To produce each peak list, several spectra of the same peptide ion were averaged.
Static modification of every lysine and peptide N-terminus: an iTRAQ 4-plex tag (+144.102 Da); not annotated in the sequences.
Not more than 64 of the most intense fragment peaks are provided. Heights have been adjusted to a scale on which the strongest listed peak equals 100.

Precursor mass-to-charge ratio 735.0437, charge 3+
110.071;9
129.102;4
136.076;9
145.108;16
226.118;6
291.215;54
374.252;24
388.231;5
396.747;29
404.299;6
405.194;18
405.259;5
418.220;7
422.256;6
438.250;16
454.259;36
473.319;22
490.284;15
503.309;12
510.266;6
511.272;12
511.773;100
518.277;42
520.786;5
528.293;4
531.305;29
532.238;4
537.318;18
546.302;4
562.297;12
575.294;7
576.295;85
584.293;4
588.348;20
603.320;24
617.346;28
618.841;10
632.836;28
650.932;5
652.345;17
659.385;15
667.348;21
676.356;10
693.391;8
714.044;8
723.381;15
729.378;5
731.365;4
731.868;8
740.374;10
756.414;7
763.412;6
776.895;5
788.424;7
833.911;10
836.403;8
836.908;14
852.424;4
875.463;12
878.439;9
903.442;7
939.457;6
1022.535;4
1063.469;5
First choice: FLKDDDELSEADVM[+15.9949]K (confidence 99%)
Modifications: oxidation on M14 | Elemental formula: C87[13C]9H155N20[15N]3O33S | Calculated monoisotopic mass: 2202.1091 Da | Bonds covered: 12 of 14 | Order not shown by the fragments: F1-L2, K3-D4
Ions assigned: 511.77 [b6^2], 576.30 [b7^2], 291.22 [y1], 454.26 [b5^2], 396.75 [b4^2], 632.84 [b8^2], 374.25 [y2-CH4SO], 473.32 [y3-CH4SO], 667.35 [b9-H2O^2], 588.35 [y4-CH4SO], 537.32 [y3], 652.35 [y4], 145.11 [whole tag], 438.25 [y2], 723.38 [y5], 659.39 [y5-CH4SO], 875.46 [y7-CH4SO], 676.36 [b9^2], 833.91 [b12^2], 731.87 [b10-H2O^2], 788.42 [y6-CH4SO], 939.46 [y7], 405.26 [b2], 388.23 [b4-NH3^2], 1022.54 [b6], 852.42 [y6]

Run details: Sample from Plasmodium falciparum. Tandem mass spectra were obtained by HCD.